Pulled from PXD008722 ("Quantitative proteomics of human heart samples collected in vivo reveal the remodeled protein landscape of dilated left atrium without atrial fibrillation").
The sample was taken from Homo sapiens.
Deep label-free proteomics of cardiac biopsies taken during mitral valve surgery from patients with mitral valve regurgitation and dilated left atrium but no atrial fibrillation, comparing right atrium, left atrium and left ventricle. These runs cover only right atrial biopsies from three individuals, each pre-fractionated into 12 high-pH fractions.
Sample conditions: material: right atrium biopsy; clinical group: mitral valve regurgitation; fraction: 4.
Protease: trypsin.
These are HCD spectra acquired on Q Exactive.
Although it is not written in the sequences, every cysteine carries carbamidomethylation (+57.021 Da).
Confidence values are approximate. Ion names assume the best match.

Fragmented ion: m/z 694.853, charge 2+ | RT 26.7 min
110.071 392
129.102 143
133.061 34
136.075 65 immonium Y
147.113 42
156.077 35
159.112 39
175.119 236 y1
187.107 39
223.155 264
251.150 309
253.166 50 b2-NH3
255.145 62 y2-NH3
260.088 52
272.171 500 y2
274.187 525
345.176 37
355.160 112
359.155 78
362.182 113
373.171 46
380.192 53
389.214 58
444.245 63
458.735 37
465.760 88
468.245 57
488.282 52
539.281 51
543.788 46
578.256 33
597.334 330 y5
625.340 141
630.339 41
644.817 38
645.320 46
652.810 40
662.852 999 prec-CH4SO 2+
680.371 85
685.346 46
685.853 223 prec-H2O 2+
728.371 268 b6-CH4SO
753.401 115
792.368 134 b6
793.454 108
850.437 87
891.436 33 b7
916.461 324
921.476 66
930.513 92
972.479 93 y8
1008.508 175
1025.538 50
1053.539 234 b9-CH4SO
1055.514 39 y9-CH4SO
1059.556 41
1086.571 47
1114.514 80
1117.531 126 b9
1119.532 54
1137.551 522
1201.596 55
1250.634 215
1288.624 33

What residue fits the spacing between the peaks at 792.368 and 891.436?
The two peaks differ by 99.068; this matches valine (V), residue mass 99.068.

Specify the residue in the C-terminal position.
Arginine, symbol R.

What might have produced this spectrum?
- LRM[+15.9949]PYDVPEPR [0.95]
Probably co-isolated: VSDGIYQHVDVR [z=2] - b2 187.11, y2 274.19, b4 359.16, y3 389.21, y4 488.28, y5 625.34, y6 753.40, y7 916.46, y9 1086.57, b10 1114.51, y10 1201.60, y11 1288.62